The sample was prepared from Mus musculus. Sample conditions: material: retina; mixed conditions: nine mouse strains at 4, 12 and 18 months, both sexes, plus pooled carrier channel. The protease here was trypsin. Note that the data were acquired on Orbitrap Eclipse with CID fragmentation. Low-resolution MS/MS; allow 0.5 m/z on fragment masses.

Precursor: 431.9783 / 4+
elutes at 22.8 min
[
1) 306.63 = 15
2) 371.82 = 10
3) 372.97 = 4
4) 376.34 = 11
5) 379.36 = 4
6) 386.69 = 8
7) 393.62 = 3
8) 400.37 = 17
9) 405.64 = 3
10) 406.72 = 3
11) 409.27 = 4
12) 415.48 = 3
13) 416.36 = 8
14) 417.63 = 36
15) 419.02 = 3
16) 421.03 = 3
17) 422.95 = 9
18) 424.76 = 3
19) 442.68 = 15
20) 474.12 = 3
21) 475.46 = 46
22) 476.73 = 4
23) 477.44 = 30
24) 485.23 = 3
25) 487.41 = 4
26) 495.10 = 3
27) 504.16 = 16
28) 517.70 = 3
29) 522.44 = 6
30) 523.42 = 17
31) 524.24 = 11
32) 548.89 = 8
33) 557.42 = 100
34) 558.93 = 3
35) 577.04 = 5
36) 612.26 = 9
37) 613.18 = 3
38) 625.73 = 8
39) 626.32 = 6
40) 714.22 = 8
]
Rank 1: (tmtpro)-AVHC(cam)GQRPDQPR (0.99)
Mods: a TMTpro tag on the N-terminus and carbamidomethylation on C4
Intensity explained: 65%
Backbone bonds with an ion: 4 of 11
Organism: Mus musculus
Precursor neutral mass: 1723.884 Da
Matched peaks:
[
1) 306.63 = 15 <b3^2+ or y5^2+>
2) 371.82 = 10 <?>
3) 372.97 = 4 <?>
4) 376.34 = 11 <b1>
5) 379.36 = 4 <?>
6) 386.69 = 8 <b4^2+>
7) 393.62 = 3 <?>
8) 400.37 = 17 <y3>
9) 405.64 = 3 <?>
10) 406.72 = 3 <?>
11) 409.27 = 4 <?>
12) 415.48 = 3 <?>
13) 416.36 = 8 <?>
14) 417.63 = 36 <y10^3+>
15) 419.02 = 3 <?>
16) 421.03 = 3 <?>
17) 422.95 = 9 <?>
18) 424.76 = 3 <?>
19) 442.68 = 15 <b9^3+>
20) 474.12 = 3 <?>
21) 475.46 = 46 <b2>
22) 476.73 = 4 <?>
23) 477.44 = 30 <y8^2+>
24) 485.23 = 3 <?>
25) 487.41 = 4 <?>
26) 495.10 = 3 <?>
27) 504.16 = 16 <?>
28) 517.70 = 3 <?>
29) 522.44 = 6 <?>
30) 523.42 = 17 <?>
31) 524.24 = 11 <?>
32) 548.89 = 8 <?>
33) 557.42 = 100 <y9^2+ or b7^2+>
34) 558.93 = 3 <?>
35) 577.04 = 5 <?>
36) 612.26 = 9 <y5 or b3>
37) 613.18 = 3 <?>
38) 625.73 = 8 <y10^2+>
39) 626.32 = 6 <?>
40) 714.22 = 8 <?>
]